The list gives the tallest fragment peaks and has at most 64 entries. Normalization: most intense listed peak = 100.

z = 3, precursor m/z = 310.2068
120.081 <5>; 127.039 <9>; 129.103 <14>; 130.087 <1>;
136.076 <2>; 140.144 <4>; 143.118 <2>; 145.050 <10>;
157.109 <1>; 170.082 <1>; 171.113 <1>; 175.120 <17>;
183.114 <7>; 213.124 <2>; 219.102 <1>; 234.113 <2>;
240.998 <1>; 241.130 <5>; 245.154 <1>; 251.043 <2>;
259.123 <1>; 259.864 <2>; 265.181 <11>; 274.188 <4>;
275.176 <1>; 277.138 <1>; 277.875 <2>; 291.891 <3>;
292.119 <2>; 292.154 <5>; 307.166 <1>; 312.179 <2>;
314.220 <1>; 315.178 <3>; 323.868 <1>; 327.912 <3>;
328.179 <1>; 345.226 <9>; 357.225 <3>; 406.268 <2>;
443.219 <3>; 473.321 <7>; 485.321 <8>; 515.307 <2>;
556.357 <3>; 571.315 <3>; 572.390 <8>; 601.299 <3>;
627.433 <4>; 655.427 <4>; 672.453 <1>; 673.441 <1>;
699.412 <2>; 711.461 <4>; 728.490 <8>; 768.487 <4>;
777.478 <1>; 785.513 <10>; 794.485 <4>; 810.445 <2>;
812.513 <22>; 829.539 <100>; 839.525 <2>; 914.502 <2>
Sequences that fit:
* VTRVKAVR 0.99
Mods: none
Monoisotopic mass: 927.5978 Da
Explained intensity: 59%
Backbone bonds with an ion: 7 of 7
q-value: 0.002
From protein: Thioredoxin-interacting protein (TXNIP, Q9H3M7)
Residues: 38-45
Neutral mass: 927.599 Da
Order taken from the database: none
Assigned peaks:
120.081 <5> none; 127.039 <9> none; 129.103 <14> none; 130.087 <1> none;
136.076 <2> none; 140.144 <4> none; 143.118 <2> internal AV-CO; 145.050 <10> none;
157.109 <1> y1-H2O; 170.082 <1> none; 171.113 <1> internal AV; 175.120 <17> y1;
183.114 <7> b2-H2O; 213.124 <2> none; 219.102 <1> none; 234.113 <2> none;
240.998 <1> none; 241.130 <5> none; 245.154 <1> none; 251.043 <2> none;
259.123 <1> none; 259.864 <2> none; 265.181 <11> none; 274.188 <4> y2;
275.176 <1> none; 277.138 <1> none; 277.875 <2> none; 291.891 <3> none;
292.119 <2> none; 292.154 <5> none; 307.166 <1> none; 312.179 <2> none;
314.220 <1> none; 315.178 <3> none; 323.868 <1> none; 327.912 <3> none;
328.179 <1> none; 345.226 <9> y3; 357.225 <3> b3; 406.268 <2> y7-H2O²⁺;
443.219 <3> none; 473.321 <7> y4; 485.321 <8> internal TRVK; 515.307 <2> none;
556.357 <3> none; 571.315 <3> none; 572.390 <8> y5; 601.299 <3> none;
627.433 <4> a6; 655.427 <4> b6; 672.453 <1> none; 673.441 <1> none;
699.412 <2> none; 711.461 <4> y6-NH3; 728.490 <8> y6; 768.487 <4> none;
777.478 <1> none; 785.513 <10> none; 794.485 <4> none; 810.445 <2> none;
812.513 <22> y7-NH3; 829.539 <100> y7; 839.525 <2> none; 914.502 <2> none

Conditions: Material from Homo sapiens was analysed. Conditions of this sample: material: lung tumor tissue; clinical group: non-small cell lung carcinoma; extract: MHC class I immunoprecipitation (W6/32), eluted peptides. Data were acquired on peptides that had not been treated with a protease. The data come from orbitrap.